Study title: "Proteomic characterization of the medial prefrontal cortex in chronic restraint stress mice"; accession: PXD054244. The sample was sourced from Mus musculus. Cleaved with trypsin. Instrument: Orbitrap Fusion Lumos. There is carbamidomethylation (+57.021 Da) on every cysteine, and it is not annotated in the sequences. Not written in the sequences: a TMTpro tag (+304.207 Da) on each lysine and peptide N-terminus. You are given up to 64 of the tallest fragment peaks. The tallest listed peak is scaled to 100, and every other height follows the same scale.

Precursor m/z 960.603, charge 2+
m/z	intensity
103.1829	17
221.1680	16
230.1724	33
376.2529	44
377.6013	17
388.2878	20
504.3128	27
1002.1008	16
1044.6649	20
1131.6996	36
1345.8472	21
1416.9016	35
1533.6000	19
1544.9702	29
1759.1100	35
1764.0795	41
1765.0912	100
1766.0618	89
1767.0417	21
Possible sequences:
1. AQATISVLQKPR: strong
Monoisotopic mass: 1919.1813 Da
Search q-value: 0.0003
Protein: Neuroplastin (Nptn, P97300)
Position in protein: 138-149
Taxon: Mus musculus
Order not shown by the fragments: T4-I5, V7-R12
Ion assignments:
103.1829	17	n/a
221.1680	16	n/a
230.1724	33	n/a
376.2529	44	b1
377.6013	17	n/a
388.2878	20	n/a
504.3128	27	b2
1002.1008	16	n/a
1044.6649	20	y6
1131.6996	36	y7
1345.8472	21	y9
1416.9016	35	y10
1533.6000	19	n/a
1544.9702	29	y11
1759.1100	35	n/a
1764.0795	41	n/a
1765.0912	100	n/a
1766.0618	89	n/a
1767.0417	21	n/a